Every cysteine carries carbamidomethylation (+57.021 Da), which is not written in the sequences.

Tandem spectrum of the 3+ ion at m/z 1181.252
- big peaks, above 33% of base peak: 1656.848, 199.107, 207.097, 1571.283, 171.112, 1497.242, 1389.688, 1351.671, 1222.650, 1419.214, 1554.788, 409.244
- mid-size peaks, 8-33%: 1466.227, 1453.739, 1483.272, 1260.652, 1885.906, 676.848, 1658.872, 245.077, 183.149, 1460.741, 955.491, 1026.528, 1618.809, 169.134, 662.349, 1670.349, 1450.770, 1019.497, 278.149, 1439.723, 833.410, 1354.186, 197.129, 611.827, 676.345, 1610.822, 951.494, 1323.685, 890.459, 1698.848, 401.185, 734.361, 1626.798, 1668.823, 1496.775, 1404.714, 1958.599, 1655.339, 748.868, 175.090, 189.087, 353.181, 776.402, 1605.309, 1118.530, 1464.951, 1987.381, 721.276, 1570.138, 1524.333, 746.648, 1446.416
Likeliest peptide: MAPTPIPTRSPSDSSTASTPVAEQIERALDEVTS - 90%
Mods: none | Theoretical neutral mass: 3540.7254 Da | Explained intensity: 43% | Backbone bonds with an ion: 15 of 33 | Protein: Drebrin (DBN1, Q16643) | Protein positions: 328-361 | Species: Homo sapiens | Neutral mass: 3540.734 Da | Order not shown by the fragments: M1-A2, P3-T4, P5-I6, P7-D13, S14-T16, A17-T19, P20-V21, Q24-I25, A28-L29, D30-E31, T33-S34
Interpreted peaks:
ion	m/z
y2	207.097
y7	734.361
y8	890.459
y9	1019.497
y11	1260.652
y12	1389.688
y13	1460.741
y15	1656.848
y28^2+	1466.227
y30^2+	1571.283
y32^2+	1670.349
b4	401.185
b13	1351.671
b13^2+	676.345
b16	1626.798
b19	1885.906
b27^2+	1404.714
b29^2+	1496.775
b31^2+	1618.809
y2-H2O	189.087
a2	175.090
a13	1323.685
internal-PTPI	409.244
b13^2+ 13C	676.848

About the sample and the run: The biological material was derived from Homo sapiens. Recorded for this sample: clinical group: histologically normal; time: fetal; material: ovary; extract: basic reversed-phase peptide fractionation; method: basic reversed-phase fractionation, LTQ Orbitrap Elite; fraction: 23. The peptide ions were fragmented by HCD.